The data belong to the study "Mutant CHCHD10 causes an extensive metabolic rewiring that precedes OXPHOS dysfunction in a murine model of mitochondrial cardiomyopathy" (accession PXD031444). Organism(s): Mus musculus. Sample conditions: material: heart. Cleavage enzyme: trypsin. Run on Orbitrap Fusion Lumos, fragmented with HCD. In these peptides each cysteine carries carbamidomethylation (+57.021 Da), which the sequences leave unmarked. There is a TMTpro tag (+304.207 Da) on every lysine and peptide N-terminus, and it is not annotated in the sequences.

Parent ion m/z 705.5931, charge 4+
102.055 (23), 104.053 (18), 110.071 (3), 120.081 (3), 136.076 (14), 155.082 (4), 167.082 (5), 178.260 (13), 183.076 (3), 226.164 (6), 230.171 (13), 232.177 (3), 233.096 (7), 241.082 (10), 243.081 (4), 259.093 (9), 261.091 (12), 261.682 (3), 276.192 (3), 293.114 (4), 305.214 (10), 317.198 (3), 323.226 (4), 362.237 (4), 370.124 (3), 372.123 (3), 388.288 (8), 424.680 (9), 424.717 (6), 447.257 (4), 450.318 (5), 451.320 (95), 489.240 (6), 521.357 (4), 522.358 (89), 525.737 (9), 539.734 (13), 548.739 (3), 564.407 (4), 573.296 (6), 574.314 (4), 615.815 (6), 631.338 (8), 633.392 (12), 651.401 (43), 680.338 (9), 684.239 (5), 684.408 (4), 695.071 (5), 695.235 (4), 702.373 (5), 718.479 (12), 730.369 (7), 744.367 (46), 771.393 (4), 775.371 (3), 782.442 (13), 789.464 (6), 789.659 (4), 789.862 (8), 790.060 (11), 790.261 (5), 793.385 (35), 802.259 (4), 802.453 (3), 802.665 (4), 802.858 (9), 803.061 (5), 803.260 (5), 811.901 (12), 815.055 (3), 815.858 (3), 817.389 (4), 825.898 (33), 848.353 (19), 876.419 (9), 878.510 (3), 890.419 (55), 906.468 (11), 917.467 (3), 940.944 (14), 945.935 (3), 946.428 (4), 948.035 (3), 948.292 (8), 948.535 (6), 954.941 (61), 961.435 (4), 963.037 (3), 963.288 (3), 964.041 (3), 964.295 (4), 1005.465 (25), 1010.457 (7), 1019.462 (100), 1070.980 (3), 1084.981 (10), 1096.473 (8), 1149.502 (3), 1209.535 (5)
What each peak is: y1 +K = 451.32, y1(2+) = 226.16, y2 +A = 522.36, y2(2+) = 261.68, y3 +E = 651.40, y4 +M = 782.44, b2 +H(+15.99)D = 573.30, b4 +CD = 848.35, b4(2+) = 424.68, b5 +L = 961.44, b7(2+) +LR = 615.82, b8(2+) +E = 680.34, b9(2+) +Q = 744.37, b10(2+) +Y = 825.90, b11(2+) +E = 890.42, b12(2+) +E = 954.94, b13(2+) +E = 1019.46, b14(2+) +M = 1084.98, b15(2+) +E = 1149.50, y3-H2O = 633.39, y3-H2O(2+) = 317.20, b10-NH3(2+) = 817.39, b12-H2O(2+) = 945.94, b12-NH3(2+) = 946.43, b13-H2O(2+) = 1010.46, int(EM-CO) = 233.10, int(EE-H2O) = 241.08, int(EM-H2O) = 243.08, int(EE) = 259.09, int(EM) = 261.09, int(YE) = 293.11, Imm-E = 102.06, Imm-M = 104.05, Imm-H = 110.07, Imm-Y = 136.08, cleaved tag = 305.21
Putative IDs: {"H(+15.99)DCDLLREQYEEEMEAK": "75%"}